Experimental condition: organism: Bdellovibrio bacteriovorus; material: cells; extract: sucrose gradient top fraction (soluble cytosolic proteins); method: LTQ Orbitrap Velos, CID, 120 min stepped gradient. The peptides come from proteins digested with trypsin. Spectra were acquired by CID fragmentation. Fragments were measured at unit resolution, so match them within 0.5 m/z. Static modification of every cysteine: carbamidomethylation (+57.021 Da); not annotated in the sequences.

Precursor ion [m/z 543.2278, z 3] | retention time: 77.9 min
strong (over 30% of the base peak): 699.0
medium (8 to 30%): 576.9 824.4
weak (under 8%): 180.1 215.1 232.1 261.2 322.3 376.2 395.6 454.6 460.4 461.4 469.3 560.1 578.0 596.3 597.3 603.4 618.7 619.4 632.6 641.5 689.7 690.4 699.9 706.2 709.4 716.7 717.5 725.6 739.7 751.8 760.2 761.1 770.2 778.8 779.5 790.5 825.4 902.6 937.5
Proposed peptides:
#1 NCDTSHYM(ox)ENKGR	likely, 65%
#2 other	unlikely, 35%
Identified fragments: 232.1 y2; 376.2 y6++; 699.0 b11++; 215.1 y2-NH3; 689.7 b11-H2O++